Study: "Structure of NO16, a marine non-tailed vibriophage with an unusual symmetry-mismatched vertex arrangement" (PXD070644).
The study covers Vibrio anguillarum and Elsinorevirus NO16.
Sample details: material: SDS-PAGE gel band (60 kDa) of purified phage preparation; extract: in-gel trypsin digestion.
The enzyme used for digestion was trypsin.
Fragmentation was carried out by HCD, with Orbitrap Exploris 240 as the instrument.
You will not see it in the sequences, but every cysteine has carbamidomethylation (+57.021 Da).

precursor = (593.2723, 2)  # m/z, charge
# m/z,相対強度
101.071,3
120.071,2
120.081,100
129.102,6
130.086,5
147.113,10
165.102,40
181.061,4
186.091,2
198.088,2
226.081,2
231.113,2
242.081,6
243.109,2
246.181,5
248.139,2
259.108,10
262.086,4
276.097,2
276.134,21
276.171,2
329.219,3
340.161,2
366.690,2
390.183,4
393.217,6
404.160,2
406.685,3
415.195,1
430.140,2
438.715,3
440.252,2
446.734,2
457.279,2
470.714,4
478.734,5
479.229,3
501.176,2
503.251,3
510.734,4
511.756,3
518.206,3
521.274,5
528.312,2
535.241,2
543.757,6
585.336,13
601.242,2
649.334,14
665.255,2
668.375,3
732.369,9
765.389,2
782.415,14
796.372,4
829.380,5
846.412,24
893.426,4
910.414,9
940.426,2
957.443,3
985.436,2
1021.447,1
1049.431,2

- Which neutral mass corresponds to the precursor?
  1184.530 Da; that is (m/z − 1.00728) times 2.

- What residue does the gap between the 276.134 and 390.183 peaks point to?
  The distance between the peaks is 114.049, which fits the residue mass of asparagine (N), 114.043.

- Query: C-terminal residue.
  K, that is, lysine.

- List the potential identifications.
  FQNM(ox)GAQM(ox)VK
Confidence in the match: high, 99%

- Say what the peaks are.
  immonium Q: 101.07
immonium F: 120.08
y1-H2O: 129.10
y1-NH3: 130.09
y1: 147.11
int QN: 243.11
y2: 246.18
a2: 248.14
b2-NH3: 259.11
int NM(ox): 262.09
b2: 276.13
y3-CH4SO: 329.22
b3: 390.18
y3: 393.22
int M(ox)GAQ: 404.16
y4-CH4SO: 457.28
y4: 521.27
y5-CH4SO: 528.31
y6-CH4SO: 585.34
y6: 649.33
y7-CH4SO: 732.37
y7: 796.37
y8-CH4SO: 846.41
y8: 910.41
y9-NH3: 1021.45

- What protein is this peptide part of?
  Chaperonin GroEL (groL, A0ABD4KMS5, Vibrio anguillarum), residues 66 to 75.

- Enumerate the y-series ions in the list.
  y1, y2, y3, y4, y6, y7 and y8.